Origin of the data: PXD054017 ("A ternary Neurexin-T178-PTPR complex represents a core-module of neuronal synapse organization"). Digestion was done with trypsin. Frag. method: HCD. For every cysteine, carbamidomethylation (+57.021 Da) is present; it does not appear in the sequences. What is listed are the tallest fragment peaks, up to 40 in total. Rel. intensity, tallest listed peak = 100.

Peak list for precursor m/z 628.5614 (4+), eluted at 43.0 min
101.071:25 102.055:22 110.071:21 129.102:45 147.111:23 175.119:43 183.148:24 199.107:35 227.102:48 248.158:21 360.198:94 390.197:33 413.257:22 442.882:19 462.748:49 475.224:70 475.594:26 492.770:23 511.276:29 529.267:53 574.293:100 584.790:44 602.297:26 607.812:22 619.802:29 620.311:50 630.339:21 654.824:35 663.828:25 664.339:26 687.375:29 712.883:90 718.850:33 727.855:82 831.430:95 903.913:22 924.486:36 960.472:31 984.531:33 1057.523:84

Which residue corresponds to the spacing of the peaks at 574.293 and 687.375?
A residue mass of 113.084, that of leucine or isoleucine (L/I), matches the observed gap of 113.082.

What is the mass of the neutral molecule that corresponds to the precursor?
It is 2510.216 Da, since (m/z − 1.00728) × 4 gives that value.

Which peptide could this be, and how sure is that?
1. RKQPPTSEPM[Oxidation]ASQPEGSLVDGQR (prob. 99%)

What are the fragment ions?
- y1, 175.119
- y3, 360.198
- y4, 475.224
- y5, 574.293
- y6, 687.375
- y8, 831.430
- y9, 960.472
- y10, 1057.523
- y10++, 529.267
- b3, 413.257
- b8, 924.486
- b8++, 462.748
- b9++, 511.276
- b10++, 584.790
- b10+++, 390.197
- b11++, 620.311
- b12++, 663.828
- b12+++, 442.882
- b13++, 727.855
- b12-H2O++, 654.824
- b13-H2O++, 718.850
- b17-H2O++, 903.913
- internal-PT, 199.107
- internal-EP, 227.102
- immonium Q, 101.071
- immonium E, 102.055
- b12++ 13C, 664.339

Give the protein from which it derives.
Spectrin beta chain, non-erythrocytic 2 (Sptbn2, Q9QWN8, Rattus norvegicus), residues 2095 to 2117 (shared; other genes: 1).